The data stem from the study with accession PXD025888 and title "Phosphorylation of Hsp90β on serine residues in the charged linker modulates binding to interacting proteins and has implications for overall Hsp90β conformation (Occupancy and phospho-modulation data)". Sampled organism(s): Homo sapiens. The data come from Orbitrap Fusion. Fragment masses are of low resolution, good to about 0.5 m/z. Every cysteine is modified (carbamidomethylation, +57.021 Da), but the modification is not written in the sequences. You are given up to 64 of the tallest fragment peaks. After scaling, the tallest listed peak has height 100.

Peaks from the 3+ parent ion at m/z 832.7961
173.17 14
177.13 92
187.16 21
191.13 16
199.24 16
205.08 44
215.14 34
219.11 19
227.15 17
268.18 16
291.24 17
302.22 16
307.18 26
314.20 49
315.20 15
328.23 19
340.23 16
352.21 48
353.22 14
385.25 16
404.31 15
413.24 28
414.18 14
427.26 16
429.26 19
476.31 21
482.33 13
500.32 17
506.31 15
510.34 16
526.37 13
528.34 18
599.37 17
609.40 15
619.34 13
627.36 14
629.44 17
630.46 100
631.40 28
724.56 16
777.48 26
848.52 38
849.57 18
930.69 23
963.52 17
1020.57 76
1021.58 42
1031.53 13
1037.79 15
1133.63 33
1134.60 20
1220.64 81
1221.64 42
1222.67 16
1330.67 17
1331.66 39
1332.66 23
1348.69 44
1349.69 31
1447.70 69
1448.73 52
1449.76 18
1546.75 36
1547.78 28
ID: GFFATLVDVVVQSLGDAFPELK(+8.01)K(+8.01)
Reliability: 0.99
Other candidates: none close
PTMs: a heavy SILAC label on K22 and a heavy SILAC label on K23 | Elemental formula: C105[13C]12H182N22[15N]4O33 | Calculated monoisotopic mass: 2495.3647 Da | Error: +0.7 ppm | Cleavages seen: 16 of 22 | Protein match: Alanine--tRNA ligase, cytoplasmic (AARS1, P49588) | Protein's organism: Homo sapiens | Measured neutral mass: 2495.366 Da | Stretches of unproven order: G1-F2, T5-L6, V7-V9, P19-E20
Annotation: y5 at 630.46, a2 at 177.13, y11 at 1220.64, y9 at 1020.57, y13 at 1447.70, y13 isotope at 1448.73, b3 at 352.21, y12 at 1348.69, b2 at 205.08, y9 isotope at 1021.58, y11 isotope at 1221.64, y7 at 848.52, y14 at 1546.75, y10 at 1133.63, y12 isotope at 1349.69, y14 isotope at 1547.78, y5 isotope at 631.40, y6 at 777.48, y17^2 at 930.69, b2-18 at 187.16, y10 isotope at 1134.60, y7 isotope at 849.57, y8 at 963.52, y2 at 291.24, y12-18 at 1330.67, y13^2 at 724.56, y3 at 404.31, y19^2 at 1037.79, b5-18 at 506.31, b3 isotope at 353.22, y8^2 at 482.33, b6-18 at 619.34, b10-18 at 1031.53